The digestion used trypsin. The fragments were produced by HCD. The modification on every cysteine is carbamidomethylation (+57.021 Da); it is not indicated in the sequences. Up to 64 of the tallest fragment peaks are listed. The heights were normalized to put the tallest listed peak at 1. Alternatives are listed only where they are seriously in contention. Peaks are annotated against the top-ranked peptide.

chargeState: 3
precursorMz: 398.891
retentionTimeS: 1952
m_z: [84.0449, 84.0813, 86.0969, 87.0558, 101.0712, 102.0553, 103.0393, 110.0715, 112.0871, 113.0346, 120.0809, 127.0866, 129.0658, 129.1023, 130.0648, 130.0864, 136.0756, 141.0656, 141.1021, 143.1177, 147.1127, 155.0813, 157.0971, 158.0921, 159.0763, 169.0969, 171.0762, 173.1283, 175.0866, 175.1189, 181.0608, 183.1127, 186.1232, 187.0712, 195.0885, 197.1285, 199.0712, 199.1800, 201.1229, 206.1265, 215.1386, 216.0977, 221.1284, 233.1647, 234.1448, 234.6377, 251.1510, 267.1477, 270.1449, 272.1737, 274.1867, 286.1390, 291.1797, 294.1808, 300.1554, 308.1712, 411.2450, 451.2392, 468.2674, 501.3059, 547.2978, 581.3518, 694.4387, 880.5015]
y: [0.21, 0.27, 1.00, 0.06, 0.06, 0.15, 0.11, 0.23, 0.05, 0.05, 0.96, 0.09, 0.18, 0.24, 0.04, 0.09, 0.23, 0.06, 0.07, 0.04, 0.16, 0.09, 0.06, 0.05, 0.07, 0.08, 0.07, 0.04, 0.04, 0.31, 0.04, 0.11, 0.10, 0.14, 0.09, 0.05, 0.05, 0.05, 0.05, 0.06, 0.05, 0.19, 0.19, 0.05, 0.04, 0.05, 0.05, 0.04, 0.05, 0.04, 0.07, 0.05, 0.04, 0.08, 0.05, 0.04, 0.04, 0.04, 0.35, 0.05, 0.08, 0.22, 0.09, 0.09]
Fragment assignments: 84.0449: imm(E-H2O), 86.0969: imm(L/I), 87.0558: imm(N), 102.0553: imm(E), 110.0715: imm(H), 112.0871: imm(R-NH3), 158.0921: y1-NH3, 175.1189: y1, 199.0712: b2-NH3, 206.1265: y3++, 216.0977: b2, 234.6377: y4++, 274.1867: y2, 286.1390: VGE internal, 291.1797: y5++, 300.1554: GEL internal, 308.1712: LGH internal, 411.2450: y3, 451.2392: y4-NH3, 468.2674: y4, 581.3518: y5, 694.4387: y6, 880.5015: y8
Possible sequences: {"TNVGELLGHVR": "very strong, 99%"}
PTMs: none
Formula: C51H87N17O16
Intensity explained: 44%
Backbone bonds with an ion: 8 of 10
Residues whose order the peaks leave open: T1-N2, G4-E5